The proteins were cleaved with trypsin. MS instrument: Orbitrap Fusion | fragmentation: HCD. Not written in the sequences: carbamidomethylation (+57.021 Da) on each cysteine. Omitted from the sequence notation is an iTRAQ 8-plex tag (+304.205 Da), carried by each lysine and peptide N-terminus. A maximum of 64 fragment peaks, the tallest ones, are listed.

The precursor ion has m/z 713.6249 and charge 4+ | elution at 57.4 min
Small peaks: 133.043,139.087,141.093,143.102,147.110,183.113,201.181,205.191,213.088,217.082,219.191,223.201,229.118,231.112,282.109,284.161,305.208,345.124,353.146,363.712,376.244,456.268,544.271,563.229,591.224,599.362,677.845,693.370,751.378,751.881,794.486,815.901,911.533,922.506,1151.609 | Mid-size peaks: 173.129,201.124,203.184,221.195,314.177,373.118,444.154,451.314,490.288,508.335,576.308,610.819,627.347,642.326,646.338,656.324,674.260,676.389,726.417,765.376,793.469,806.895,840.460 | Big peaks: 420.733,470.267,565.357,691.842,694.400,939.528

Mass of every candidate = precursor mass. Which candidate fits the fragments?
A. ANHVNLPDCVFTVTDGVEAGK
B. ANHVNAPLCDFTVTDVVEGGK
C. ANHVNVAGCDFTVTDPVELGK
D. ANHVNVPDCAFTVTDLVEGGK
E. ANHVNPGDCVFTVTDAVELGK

The peptide is ANHVNVPDCAFTVTDLVEGGK (D). Matches among the b and y ions: 10 for A, 13 for B, 12 for C, 21 for D and 10 for E.

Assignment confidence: 0.99
Assignments:
y1 451.31
y2 508.34
y3 565.36
y4 694.40
y5 793.47
b1 376.24
b2 490.29
b3 627.35
b3++ 314.18
b4 726.42
b4++ 363.71
b5 840.46
b5++ 420.73
b6 939.53
b6++ 470.27
b8 1151.61
b8++ 576.31
b9++ 656.32
b10++ 691.84
b11++ 765.38
b12++ 815.90
y4-H2O 676.39
b6-NH3 922.51
b12-H2O++ 806.90
a3 599.36
a6 911.53
int(TV-CO) 173.13
int(TV-H2O) 183.11
int(TV) 201.12
int(PD) 213.09
int(TD) 217.08
int(DL) 229.12
int(PDC) 373.12
int(PDCA) 444.15
int(PDCAF) 591.22
Imm-C(cam) 133.04